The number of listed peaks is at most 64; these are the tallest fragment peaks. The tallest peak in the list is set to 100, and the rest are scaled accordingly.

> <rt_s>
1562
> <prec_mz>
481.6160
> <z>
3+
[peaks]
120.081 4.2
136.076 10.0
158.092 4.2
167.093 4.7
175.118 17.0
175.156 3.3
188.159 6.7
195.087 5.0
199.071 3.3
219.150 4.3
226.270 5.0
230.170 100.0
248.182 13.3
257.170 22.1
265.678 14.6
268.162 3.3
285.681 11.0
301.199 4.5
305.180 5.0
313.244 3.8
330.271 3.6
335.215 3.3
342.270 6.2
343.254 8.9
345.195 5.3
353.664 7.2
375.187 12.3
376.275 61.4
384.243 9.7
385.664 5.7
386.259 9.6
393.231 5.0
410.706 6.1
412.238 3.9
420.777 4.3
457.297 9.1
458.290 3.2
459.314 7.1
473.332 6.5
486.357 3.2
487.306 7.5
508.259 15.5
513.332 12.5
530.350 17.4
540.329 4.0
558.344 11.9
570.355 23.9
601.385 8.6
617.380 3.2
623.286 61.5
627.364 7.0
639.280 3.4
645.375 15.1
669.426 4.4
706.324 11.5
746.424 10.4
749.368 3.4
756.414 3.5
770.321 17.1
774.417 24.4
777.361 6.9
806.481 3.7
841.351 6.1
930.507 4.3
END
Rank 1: [TMT6plex]-LNTSEVGHK[TMT6plex]
Chance of being right: 0.99
Modified residues: a TMT 6/10/11-plex tag on the N-terminus and a TMT 6/10/11-plex tag on K9
Elemental formula: C57[13C]8H109N15[15N]2O19
Calculated mass: 1441.8295 Da
Mass error: -2.3 ppm
Intensity explained: 50%
Bonds covered: 8 of 8
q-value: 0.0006
Source protein: Synergin gamma (SYNRG, Q9UMZ2)
Residues: 220-228
Species: Homo sapiens
Annotation: 376.275 = y1 | 513.332 = y2 | 257.170 = y2++ | 570.355 = y3 | 285.681 = y3++ | 669.426 = y4 | 335.215 = y4++ | 343.254 = b1 | 457.297 = b2 | 558.344 = b3 | 645.375 = b4 | 774.417 = b5 | 930.507 = b7 | 540.329 = b3-H2O | 627.364 = b4-H2O | 756.414 = b5-H2O | 530.350 = a3 | 617.380 = a4 | 746.424 = a5 | 230.170 = intact tag

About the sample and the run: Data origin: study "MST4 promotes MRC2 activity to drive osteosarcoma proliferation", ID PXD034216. This one is from Homo sapiens. The protease here was trypsin. Instrument and fragmentation method: Orbitrap Fusion, HCD.